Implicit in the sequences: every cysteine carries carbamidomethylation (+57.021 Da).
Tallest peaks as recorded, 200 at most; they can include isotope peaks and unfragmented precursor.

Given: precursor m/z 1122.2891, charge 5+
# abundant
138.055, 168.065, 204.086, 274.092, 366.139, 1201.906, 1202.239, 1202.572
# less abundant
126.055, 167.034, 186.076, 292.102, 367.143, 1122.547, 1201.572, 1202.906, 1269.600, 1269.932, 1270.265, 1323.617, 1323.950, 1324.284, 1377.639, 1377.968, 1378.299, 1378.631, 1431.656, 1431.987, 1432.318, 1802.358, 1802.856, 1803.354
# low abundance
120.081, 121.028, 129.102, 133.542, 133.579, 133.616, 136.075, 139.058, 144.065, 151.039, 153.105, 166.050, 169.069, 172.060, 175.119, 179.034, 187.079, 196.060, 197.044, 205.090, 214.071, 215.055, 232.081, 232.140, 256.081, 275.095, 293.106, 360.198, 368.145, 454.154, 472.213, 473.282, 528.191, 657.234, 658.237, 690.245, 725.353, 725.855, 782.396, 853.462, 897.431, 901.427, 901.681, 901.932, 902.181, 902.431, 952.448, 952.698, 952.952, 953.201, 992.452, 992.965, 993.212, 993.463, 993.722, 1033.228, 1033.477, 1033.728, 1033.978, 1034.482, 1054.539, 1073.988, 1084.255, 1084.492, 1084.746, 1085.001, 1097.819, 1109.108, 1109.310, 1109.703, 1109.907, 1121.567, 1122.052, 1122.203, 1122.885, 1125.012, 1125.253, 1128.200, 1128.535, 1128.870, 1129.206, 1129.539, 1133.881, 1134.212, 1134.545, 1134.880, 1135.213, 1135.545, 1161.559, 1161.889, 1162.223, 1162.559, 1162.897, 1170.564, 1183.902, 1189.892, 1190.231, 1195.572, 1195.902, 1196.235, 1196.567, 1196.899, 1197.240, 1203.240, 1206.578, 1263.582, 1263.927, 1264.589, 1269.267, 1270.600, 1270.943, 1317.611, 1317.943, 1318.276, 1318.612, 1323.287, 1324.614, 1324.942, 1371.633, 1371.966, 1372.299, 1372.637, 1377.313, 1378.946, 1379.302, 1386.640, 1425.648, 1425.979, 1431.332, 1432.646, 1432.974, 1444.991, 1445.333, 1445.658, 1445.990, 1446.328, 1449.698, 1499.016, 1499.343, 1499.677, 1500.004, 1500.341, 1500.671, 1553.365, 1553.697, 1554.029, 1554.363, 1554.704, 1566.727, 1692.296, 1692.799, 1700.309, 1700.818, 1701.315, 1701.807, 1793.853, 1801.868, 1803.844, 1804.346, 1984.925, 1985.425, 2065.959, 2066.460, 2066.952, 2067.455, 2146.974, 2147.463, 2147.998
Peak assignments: y1 +R at 175.119 | y2 +G at 232.140 | y3 +Q at 360.198 | y4 +L at 473.282 | y8 at 853.462 | y10 +SN at 1054.539 | y18 at 2065.959 | y18(2+) at 1033.477 | b4 at 472.213 | b8 at 992.452 | b10 +TL at 1206.578 | b12 +KD at 1449.698 | b12(2+) at 725.353 | HexNAc fragment oxonium at 138.055 | HexNAc fragment oxonium at 144.065 | HexNAc-2H2O oxonium at 168.065 | HexNAc-H2O oxonium at 186.076 | HexNAc oxonium at 204.086 | NeuAc-H2O oxonium at 274.092 | NeuAc oxonium at 292.102 | HexHexNAc oxonium at 366.139 | Hex2HexNAc oxonium at 528.191 | HexHexNAcNeuAc oxonium at 657.234 | Y1(4+) at 901.427 | Y4(4+) at 1033.228 | Y0(3+) at 1133.881 | Y1(3+) at 1201.572 | Y2(3+) at 1269.267 | Y3(3+) at 1323.287 | Y0(2+) at 1700.309 | Y1(2+) at 1801.868 | Imm-F at 120.081 | Imm-Y at 136.075 | HexNAc fragment oxonium+i at 139.058 | HexNAc-2H2O oxonium+i at 169.069 | HexNAc-H2O oxonium+i at 187.079 | HexNAc oxonium+i at 205.090 | NeuAc-H2O oxonium+i at 275.095 | NeuAc oxonium+i at 293.106 | HexHexNAc oxonium+i at 367.143 | HexHexNAc oxonium+2i at 368.145 | HexHexNAcNeuAc oxonium+i at 658.237 | b12(2+)+i at 725.855 | Y1(4+)+i at 901.681 | Y1(4+)+2i at 901.932 | Y1(4+)+3i at 902.181 | y18(2+)+i at 1033.978 | y18(2+)+2i at 1034.482 | Y0(3+)+i at 1134.212 | Y0(3+)+2i at 1134.545 | Y0(3+)+3i at 1134.880 | Y1(3+)+i at 1201.906 | Y1(3+)+2i at 1202.239 | Y1(3+)+3i at 1202.572 | Y2(3+)+i at 1269.600 | Y2(3+)+2i at 1269.932 | Y2(3+)+3i at 1270.265 | Y3(3+)+i at 1323.617 | Y3(3+)+2i at 1323.950 | Y3(3+)+3i at 1324.284 | Y0(2+)+i at 1700.818 | Y0(2+)+2i at 1701.315 | Y0(2+)+3i at 1701.807 | Y1(2+)+i at 1802.358 | Y1(2+)+2i at 1802.856 | Y1(2+)+3i at 1803.354 | y18+i at 2066.952
Likeliest peptide: AREDIFMETLKDIVEYYNDSNGSHVLQGR plus an N-glycan near 2206 Da; its composition is open, taking the precursor as the M+2 isotope peak
Conf.: highly likely
Precursor neutral mass: 5606.409 Da

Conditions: This one is from Homo sapiens. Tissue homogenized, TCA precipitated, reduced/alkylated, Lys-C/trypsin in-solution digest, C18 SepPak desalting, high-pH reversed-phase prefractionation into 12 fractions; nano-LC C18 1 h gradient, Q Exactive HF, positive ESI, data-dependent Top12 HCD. Recorded for this sample: material: right atrium biopsy; clinical group: mitral valve regurgitation; fraction: 4. Digestion enzyme: trypsin. Tandem mass spectra were obtained by HCD.